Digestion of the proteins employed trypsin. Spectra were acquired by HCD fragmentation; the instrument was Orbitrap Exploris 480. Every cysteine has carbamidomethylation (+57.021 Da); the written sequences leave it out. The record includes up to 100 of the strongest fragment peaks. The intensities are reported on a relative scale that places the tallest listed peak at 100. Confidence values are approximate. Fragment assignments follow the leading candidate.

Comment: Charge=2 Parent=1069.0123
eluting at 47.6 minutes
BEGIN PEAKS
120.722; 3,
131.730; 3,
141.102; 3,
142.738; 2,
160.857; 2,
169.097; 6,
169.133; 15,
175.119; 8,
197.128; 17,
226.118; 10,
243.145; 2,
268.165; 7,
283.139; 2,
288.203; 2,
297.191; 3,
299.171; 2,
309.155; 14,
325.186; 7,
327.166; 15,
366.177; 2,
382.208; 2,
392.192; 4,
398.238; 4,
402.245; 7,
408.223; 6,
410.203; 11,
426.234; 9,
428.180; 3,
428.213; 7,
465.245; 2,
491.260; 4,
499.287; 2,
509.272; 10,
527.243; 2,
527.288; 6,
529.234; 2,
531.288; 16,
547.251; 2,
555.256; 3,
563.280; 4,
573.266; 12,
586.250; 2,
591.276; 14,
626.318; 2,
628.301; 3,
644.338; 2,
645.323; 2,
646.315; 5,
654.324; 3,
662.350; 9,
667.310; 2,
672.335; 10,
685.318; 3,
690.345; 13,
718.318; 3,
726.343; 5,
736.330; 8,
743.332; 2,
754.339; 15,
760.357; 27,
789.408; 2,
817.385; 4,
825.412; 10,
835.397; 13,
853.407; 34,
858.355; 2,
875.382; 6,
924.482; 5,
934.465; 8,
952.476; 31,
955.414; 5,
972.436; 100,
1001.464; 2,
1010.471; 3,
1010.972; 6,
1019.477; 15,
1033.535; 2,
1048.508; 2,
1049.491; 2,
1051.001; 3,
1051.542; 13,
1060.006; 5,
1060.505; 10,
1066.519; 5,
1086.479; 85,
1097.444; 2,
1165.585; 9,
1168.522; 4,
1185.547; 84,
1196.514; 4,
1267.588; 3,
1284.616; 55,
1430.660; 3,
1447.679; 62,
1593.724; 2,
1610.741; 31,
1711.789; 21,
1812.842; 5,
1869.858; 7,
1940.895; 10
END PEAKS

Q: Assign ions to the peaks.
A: {"y1": 175.119, "y2": 288.203, "y3": 402.245, "y4": 531.288, "y5": 646.315, "y6": 760.357, "y7": 875.382, "y8": 972.436, "y9": 1086.479, "y10": 1185.547, "y11": 1284.616, "y12": 1447.679, "y13": 1610.741, "y14": 1711.789, "y15": 1812.842, "y16": 1869.858, "y17": 1940.895, "y18++": 1019.477, "b2": 197.128, "b3": 268.165, "b4": 325.186, "b5": 426.234, "b7": 690.345, "b8": 853.407, "b9": 952.476, "b10": 1051.542, "b11": 1165.585, "y5-H2O": 628.301, "y6-NH3": 743.332, "y7-NH3": 858.355, "y8-NH3": 955.414, "y10-NH3": 1168.522, "y11-NH3": 1267.588, "y12-NH3": 1430.660, "y13-NH3": 1593.724, "y18-H2O++": 1010.471, "y18-NH3++": 1010.972, "b5-H2O": 408.223, "b6-H2O": 509.272, "b7-H2O": 672.335, "b8-H2O": 835.397, "b9-H2O": 934.465, "b10-H2O": 1033.535, "a2": 169.133, "a4": 297.191, "a5": 398.238, "a7": 662.350, "a8": 825.412, "a9": 924.482, "parent-H2O++": 1060.006, "parent-NH3++": 1060.505, "internal PA-CO": 141.102, "internal PA": 169.097, "internal PAG": 226.118, "internal PAGT": 327.166, "internal TYY": 428.180, "internal PAGTT": 428.213, "internal PAGTTY": 591.276}

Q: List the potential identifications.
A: VPAGTTYYVVNPDNDENLR (prob. 0.99)

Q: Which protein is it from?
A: Beta-conglycinin alpha' subunit (CG-1, P11827, Glycine max), residues 303 to 321 (other genes whose proteins hold it: 4).